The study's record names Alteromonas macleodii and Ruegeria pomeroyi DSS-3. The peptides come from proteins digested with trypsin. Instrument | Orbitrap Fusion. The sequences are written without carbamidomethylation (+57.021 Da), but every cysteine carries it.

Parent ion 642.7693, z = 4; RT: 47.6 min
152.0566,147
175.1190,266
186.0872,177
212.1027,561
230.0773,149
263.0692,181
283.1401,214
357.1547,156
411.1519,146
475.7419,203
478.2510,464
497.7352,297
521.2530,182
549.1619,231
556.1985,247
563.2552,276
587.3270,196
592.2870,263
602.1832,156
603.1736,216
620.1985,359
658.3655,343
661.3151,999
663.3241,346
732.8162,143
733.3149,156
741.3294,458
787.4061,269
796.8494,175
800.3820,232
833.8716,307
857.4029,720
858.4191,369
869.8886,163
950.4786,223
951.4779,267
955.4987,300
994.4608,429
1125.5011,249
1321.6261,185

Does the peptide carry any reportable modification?
Yes. On the peptide: oxidation on M1.

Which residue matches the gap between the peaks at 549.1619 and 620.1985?
The gap amounts to 71.0366; the matching residue is alanine (A) at residue mass 71.0371.

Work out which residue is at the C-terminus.
R (arginine).

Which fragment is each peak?
175.1190 (y1 +R) | 521.2530 (y5) | 592.2870 (y6 +A) | 663.3241 (y7 +A) | 800.3820 (y8 +H) | 857.4029 (y9 +G) | 994.4608 (y10 +H) | 497.7352 (y10++) | 1125.5011 (y11 +M) | 563.2552 (y11++) | 1321.6261 (y13 +PV) | 661.3151 (y13++) | 741.3294 (y14++ +C) | 833.8716 (y16++ +GQ) | 263.0692 (b2 +M(ox)D) | 549.1619 (b5 +GND) | 620.1985 (b6 +A) | 732.8162 (y14-NH3++) | 796.8494 (y15-NH3++) | 556.1985 (b6-CH4SO) | 602.1832 (b6-H2O) | 603.1736 (b6-NH3) | 186.0872 (internal-NA) | 212.1027 (internal-PN) | 230.0773 (internal-ND) | 283.1401 (internal-APN) | 733.3149 (y14-NH3++ iso1)

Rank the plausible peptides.
1. M(ox)DGNDAPNAGQCPVMHGHAAGTGMR (secure)

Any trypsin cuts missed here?
No, none.

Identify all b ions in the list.
b2, b5 and b6.